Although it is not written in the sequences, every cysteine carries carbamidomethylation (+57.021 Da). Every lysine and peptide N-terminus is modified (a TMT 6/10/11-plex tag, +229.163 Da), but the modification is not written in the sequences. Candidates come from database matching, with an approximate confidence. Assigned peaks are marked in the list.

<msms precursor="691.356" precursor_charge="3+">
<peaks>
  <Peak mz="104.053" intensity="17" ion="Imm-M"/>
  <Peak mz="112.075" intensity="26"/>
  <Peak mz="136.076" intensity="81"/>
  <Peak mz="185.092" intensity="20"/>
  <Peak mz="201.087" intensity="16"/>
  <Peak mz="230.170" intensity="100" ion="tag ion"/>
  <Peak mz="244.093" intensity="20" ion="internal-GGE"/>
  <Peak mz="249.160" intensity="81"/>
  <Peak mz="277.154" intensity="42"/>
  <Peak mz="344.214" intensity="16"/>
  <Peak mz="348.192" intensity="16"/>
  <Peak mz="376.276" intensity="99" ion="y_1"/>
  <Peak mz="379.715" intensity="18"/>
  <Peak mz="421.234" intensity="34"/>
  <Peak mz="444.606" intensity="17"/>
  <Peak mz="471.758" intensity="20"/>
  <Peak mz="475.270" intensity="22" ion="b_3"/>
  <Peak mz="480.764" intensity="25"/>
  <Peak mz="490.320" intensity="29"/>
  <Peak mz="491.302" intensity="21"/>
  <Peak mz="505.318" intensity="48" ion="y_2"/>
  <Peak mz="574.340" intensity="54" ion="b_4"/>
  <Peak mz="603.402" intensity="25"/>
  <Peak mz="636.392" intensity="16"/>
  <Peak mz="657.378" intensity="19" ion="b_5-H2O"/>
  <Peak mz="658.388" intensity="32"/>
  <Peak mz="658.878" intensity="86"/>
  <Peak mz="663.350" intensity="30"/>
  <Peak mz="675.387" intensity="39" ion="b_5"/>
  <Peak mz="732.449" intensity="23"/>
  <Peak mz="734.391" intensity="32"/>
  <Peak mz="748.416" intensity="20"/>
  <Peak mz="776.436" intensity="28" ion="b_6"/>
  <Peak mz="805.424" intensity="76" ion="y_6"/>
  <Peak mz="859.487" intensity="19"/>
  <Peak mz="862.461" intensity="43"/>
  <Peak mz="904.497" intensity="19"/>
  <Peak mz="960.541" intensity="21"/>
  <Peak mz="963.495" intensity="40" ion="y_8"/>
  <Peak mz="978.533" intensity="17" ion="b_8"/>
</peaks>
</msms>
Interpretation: SASVTTTTMTGGGGEEK
Estimated probability: 0.99
PTMs: only the fixed ones | Bond coverage: 9 of 16 | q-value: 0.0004 | Protein: Aminoacyl tRNA synthetase complex-interacting multifunctional protein 1 (Aimp1, Q4G079) | Residues: 114-130 | Species: Rattus norvegicus | Neutral mass: 2071.046 Da | Order not shown by the fragments: S1-S3, T10-G11, G12-E15

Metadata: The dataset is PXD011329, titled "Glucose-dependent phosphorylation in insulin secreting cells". Taxonomy: Rattus norvegicus. Sample details: strain: INS-1E; material: cell lysate; medium: Krebs-Ringer bicarbonate HEPES buffer; multiplexed conditions: high glucose 16.7 mM and low glucose 2.5 mM at 5, 30 and 60 min. Enzymatic digestion was performed using trypsin. Spectra from LTQ Orbitrap Elite.